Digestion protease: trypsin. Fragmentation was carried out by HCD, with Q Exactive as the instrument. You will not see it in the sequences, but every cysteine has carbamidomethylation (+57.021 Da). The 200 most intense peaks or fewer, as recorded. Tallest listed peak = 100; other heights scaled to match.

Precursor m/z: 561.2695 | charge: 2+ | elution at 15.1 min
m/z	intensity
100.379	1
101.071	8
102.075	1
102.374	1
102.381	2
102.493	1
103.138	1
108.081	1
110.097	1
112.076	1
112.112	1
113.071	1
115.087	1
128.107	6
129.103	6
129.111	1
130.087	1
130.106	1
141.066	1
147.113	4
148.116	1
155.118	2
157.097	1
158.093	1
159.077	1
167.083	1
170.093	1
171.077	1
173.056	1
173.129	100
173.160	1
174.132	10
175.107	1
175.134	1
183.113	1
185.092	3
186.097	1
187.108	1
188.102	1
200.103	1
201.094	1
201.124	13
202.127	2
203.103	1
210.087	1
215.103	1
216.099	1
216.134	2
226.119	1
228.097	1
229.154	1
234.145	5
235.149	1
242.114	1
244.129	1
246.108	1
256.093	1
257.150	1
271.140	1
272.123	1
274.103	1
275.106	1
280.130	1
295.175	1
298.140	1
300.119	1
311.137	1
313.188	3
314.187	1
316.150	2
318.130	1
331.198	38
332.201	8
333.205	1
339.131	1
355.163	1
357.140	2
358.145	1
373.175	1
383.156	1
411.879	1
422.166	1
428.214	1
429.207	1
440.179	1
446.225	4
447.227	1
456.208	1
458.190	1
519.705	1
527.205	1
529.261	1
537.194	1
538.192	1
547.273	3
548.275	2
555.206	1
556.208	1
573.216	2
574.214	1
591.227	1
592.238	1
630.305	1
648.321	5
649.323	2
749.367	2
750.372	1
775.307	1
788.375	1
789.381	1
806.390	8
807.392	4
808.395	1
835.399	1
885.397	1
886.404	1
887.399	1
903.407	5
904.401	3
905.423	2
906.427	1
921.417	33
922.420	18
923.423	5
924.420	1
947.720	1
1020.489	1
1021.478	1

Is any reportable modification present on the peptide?
None.

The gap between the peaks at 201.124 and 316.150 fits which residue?
Measured gap 115.026 versus residue mass 115.027: a match to aspartate (D).

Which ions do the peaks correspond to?
129.103 is y1-18, 130.087 is y1-17, 130.106 is y1-18 13C, 141.066 is internal GT-18, 147.113 is y1, 148.116 is y1 13C, 157.097 is internal PS-28, 159.077 is internal GT, 167.083 is internal PS-18, 173.056 is internal DG, 173.129 is a2, 174.132 is a2 13C, 175.107 is internal TT-28, 175.134 is a2 13C2, 183.113 is b2-18, 185.092 is internal PS, 186.097 is internal PS 13C, 187.108 is internal VD-28, 201.124 is b2, 202.127 is b2 13C, 203.103 is internal TT, 215.103 is internal VD, 216.134 is y2-18, 234.145 is y2, 235.149 is y2 13C, 256.093 is internal DGT-18, 272.123 is internal VDG, 274.103 is internal DGT, 275.106 is internal DGT 13C, 298.140 is b3-18, 300.119 is internal DPS, 313.188 is y3-18, 314.187 is y3-18 13C, 316.150 is b3, 318.130 is internal TTD, 331.198 is y3, 332.201 is y3 13C, 333.205 is y3 13C2, 355.163 is b4-18, 373.175 is b4, 428.214 is y4-18, 446.225 is y4, 447.227 is y4 13C, 456.208 is b5-18, 529.261 is y5-18, 547.273 is y5, 548.275 is y5 13C, 630.305 is y6-18, 648.321 is y6, 649.323 is y6 13C, 749.367 is y7, 750.372 is y7 13C, 788.375 is y8-18, 789.381 is y8-18 13C, 806.390 is y8, 807.392 is y8 13C, 808.395 is y8 13C2, 903.407 is y9-18, 921.417 is y9, 922.420 is y9 13C, 923.423 is y9 13C2, 924.420 is y9 13C3, 1020.489 is y10

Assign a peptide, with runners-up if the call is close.
TVDGTTTDPSK
Reliability: 0.99

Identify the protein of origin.
Fibronectin type-III domain-containing protein (D9Q98_006320, A0A9D4TK77), residues 260 to 270; number of other genes with the same peptide: 1.